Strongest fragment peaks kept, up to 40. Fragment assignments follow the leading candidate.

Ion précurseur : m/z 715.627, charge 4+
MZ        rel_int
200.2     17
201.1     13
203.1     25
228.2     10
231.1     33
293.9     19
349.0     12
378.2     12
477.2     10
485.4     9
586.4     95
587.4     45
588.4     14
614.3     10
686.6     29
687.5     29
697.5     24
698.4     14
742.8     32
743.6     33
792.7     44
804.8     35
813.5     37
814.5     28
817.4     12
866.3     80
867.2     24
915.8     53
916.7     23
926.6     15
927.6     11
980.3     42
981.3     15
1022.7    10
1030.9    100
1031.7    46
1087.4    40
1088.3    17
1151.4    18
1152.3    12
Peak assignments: y9 2+ (586.4), y11 2+ +AE (686.6), y12 2+ +L (742.8), y13 2+ +V (792.7), y14 2+ +F (866.3), y15 2+ +V (915.8), y16 2+ +E (980.3), y17 2+ +T (1030.9), y18 2+ +I (1087.4), y19 2+ +Q (1151.4), b2 +TE (231.1), b6 (687.5), a2 (203.1)
Best candidate: TEAEQQITEVFVLAERIEINRNEK (fairly confident)
Calculated monoisotopic mass: 2858.4774 Da; Share of listed intensity explained: 54%; Cleavages seen: 11 of 23; From protein: Proliferation marker protein Ki-67 (MKI67, P46013); Location: 3099-3122; Taxon: Homo sapiens; Observed mass: 2858.479 Da

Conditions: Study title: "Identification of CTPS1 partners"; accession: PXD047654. The sample material stems from Homo sapiens. Sample details: strain: HEK293T; material: cells; extract: GFP-Trap immunoprecipitate, on-bead tryptic digest. Protease used: trypsin. Instrument and fragmentation method: Orbitrap Fusion, HCD. MS2 resolution: low (0.5 m/z tolerance).